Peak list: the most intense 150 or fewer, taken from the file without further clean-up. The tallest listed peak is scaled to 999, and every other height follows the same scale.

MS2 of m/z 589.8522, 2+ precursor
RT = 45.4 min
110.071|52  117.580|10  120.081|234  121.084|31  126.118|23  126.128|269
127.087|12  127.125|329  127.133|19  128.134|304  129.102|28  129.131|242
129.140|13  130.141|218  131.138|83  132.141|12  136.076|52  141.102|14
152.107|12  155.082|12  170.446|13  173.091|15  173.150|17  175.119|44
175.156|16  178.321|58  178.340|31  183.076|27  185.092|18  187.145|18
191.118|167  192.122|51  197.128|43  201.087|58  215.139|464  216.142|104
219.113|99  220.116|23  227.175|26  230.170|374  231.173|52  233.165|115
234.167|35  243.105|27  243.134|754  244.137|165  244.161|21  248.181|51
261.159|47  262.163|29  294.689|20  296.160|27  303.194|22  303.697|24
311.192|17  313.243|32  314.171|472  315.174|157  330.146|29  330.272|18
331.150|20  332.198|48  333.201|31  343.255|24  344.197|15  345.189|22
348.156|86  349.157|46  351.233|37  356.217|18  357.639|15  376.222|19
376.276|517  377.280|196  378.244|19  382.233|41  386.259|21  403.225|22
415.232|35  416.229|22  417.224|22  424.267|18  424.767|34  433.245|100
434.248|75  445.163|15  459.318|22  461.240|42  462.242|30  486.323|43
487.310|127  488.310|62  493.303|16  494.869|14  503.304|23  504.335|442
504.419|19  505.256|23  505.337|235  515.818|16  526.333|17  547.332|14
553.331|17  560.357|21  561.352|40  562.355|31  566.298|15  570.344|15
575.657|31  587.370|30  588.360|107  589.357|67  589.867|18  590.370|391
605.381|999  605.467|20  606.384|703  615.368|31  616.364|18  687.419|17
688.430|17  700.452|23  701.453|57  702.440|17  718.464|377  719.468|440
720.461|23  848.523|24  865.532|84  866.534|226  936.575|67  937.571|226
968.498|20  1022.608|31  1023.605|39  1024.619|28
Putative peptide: LEAFLTQK(tmt) (99%)
Molecular formula: C52[13C]4H92N11[15N]O15
Backbone bonds with an ion: 6 of 7
Observed mass: 1177.690 Da
Residues whose order the peaks leave open: L1-E2
Peak labels:
imm. F: 120.08
imm. F M+1: 121.08
reporter ion: 126.12
reporter ion: 126.13
reporter ion: 127.13
reporter ion: 127.13
reporter ion: 128.13
reporter ion: 129.13
reporter ion: 129.14
reporter ion: 130.14
reporter ion: 131.14
reporter ion M+1: 132.14
internal-EA-CO: 173.09
internal-EA-H2O: 183.08
internal-AF-CO: 191.12
internal-AF-CO M+1: 192.12
internal-EA: 201.09
a2: 215.14
a2 M+1: 216.14
internal-AF: 219.11
internal-AF M+1: 220.12
intact tag: 230.17
intact tag M+1: 231.17
internal-FL-CO: 233.17
internal-FL-CO M+1: 234.17
b2: 243.13
b2 M+1: 244.14
internal-FL: 261.16
b3-H2O: 296.16
b3: 314.17
b3 M+1: 315.17
internal-EAF-H2O: 330.15
internal-AFL: 332.20
internal-EAF: 348.16
internal-EAF M+1: 349.16
y1: 376.28
y1 M+1: 377.28
y5-H2O^2+: 424.27
a4: 433.25
b4: 461.24
y2-H2O: 486.32
y2-NH3: 487.31
y2-NH3 M+1: 488.31
y2: 504.34
y2 M+1: 505.34
y3-H2O: 587.37
y3: 605.38
y3 M+1: 606.38
y4-H2O: 700.45
y4: 718.46
y5: 865.53
y6: 936.58

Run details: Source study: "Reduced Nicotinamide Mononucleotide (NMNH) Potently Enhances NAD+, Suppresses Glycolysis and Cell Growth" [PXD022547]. Organism of origin: Homo sapiens. Conditions of this sample: material: cultured cells. For digestion, trypsin was used. The instrument was Orbitrap Fusion Lumos, and the fragmentation method was HCD.